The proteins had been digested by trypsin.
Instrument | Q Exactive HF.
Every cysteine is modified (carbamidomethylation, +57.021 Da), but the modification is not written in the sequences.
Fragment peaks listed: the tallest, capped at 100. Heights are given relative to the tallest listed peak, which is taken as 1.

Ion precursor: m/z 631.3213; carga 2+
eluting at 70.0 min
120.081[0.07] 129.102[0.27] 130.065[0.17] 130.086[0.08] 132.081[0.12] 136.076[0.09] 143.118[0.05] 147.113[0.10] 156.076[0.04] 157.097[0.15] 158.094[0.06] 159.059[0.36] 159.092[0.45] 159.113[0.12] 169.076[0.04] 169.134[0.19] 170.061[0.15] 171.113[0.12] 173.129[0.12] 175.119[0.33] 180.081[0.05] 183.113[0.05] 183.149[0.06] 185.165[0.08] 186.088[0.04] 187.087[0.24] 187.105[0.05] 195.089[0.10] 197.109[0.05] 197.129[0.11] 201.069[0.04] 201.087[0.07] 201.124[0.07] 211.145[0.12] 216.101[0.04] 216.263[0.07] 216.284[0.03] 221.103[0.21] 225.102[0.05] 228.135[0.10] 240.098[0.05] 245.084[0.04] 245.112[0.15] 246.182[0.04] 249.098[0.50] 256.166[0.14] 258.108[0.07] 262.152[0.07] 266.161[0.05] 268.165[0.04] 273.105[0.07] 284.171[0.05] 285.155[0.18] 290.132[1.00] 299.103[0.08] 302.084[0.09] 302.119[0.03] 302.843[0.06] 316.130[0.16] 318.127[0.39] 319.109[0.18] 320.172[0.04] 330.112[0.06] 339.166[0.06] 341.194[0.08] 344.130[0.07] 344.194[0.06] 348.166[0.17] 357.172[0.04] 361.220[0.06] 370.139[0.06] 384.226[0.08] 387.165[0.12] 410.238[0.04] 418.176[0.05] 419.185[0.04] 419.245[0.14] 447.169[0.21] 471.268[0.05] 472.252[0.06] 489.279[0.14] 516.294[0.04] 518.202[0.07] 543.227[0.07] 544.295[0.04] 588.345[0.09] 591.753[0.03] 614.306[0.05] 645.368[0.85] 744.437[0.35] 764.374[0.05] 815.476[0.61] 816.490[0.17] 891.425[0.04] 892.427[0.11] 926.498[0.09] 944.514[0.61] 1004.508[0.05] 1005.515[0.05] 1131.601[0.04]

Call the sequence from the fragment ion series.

With m/z 631.3213 and charge 2+, the precursor has a neutral mass of 1260.628 Da.

y series | from C-terminus | start H2O + H+ (19.018):
y1 175.119: +156.101 = R
y2 262.152: +87.033 = S
y3 361.220: +99.068 = V
y4 489.279: +128.059 = Q
y5 588.345: +99.066 = V
y6 645.368: +57.023 = G
y7 744.437: +99.069 = V
y8 815.476: +71.039 = A
y9 944.514: +129.038 = E
The gap from the last y ion to the whole peptide (MH+) is 317.12, which corresponds to perhaps M + W (order unknown)

The b series is read from the N-terminus and starts from a proton (1.007):
b2 318.127: +317.120 = perhaps M + W (order unknown)
b3 447.169: +129.042 = E
b4 518.202: +71.033 = A

Sequence with mass gaps: (317.120 Da)EAVGVQVSR.

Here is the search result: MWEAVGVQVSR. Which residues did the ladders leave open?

- MW: calculated 317.120, observed 317.120
The peptide's calculated mass is 1260.628 Da.

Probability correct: 99%
Explained peaks: 175.12 y1, 262.15 y2, 361.22 y3, 489.28 y4, 588.35 y5, 645.37 y6, 744.44 y7, 815.48 y8, 944.51 y9, 318.13 b2, 447.17 b3, 518.20 b4, 158.09 y1-NH3, 344.19 y3-NH3, 471.27 y4-H2O, 472.25 y4-NH3, 926.50 y9-H2O, 290.13 a2, 129.10 VG-CO internal, 143.12 AV-CO internal, 157.10 VG internal, 171.11 AV internal, 201.09 EA internal, 228.14 VQ internal, 256.17 VGV internal, 285.16 GVQ internal, 316.13 WE internal, 384.23 VGVQ internal, 387.17 WEA internal, 159.09 imm. W